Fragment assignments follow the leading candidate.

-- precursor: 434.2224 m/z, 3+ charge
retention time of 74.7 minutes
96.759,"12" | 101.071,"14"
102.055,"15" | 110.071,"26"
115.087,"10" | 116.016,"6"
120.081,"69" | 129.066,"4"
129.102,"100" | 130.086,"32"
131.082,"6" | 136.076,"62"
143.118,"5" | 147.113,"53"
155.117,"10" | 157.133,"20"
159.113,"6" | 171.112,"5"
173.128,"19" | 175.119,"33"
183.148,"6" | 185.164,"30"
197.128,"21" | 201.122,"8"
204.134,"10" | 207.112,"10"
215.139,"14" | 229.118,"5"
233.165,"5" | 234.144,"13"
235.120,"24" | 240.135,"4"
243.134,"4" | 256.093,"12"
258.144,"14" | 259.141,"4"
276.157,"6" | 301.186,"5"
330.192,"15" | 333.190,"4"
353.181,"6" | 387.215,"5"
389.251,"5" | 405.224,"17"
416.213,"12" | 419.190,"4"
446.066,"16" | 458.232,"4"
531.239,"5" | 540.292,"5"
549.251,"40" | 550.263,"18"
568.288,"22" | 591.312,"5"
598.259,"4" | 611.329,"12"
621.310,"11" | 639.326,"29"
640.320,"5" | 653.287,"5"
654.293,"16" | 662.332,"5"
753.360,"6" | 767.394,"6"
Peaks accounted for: y1 +K (147.113); y2 +E (276.157); y5 +DGT (549.251); y6 +I (662.332); b2 +HP (235.120); b4 +IG (405.224); b5 +Y (568.288); b6 +A (639.326); y1-H2O (129.102); y1-NH3 (130.086); y2-H2O (258.144); y4-H2O (416.213); y5-H2O (531.239); b3-H2O (330.192); b4-H2O (387.215); b6-H2O (621.310); a5 (540.292); a6 (611.329); Imm-E (102.055); Imm-H (110.071); Imm-Y (136.076)
Best candidate: HPIGYAIDGTEK
Conf.: confident
Other contenders: none
PTMs: none; Mass error: -0.4 ppm; Share of listed intensity explained: 52%; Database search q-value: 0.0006; Source protein: Uncharacterized protein (TRIADDRAFT_27868, B3S235); Measured neutral mass: 1299.645 Da; Residues the ladder does not order: H1-P2, I3-G4, D8-T10

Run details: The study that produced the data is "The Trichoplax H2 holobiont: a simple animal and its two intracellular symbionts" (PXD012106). The sample under study is from Trichoplax sp. H2. Recorded for this sample: material: whole animals. The digestion used trypsin. For these measurements the instrument was Q Exactive and fragmentation was done by HCD.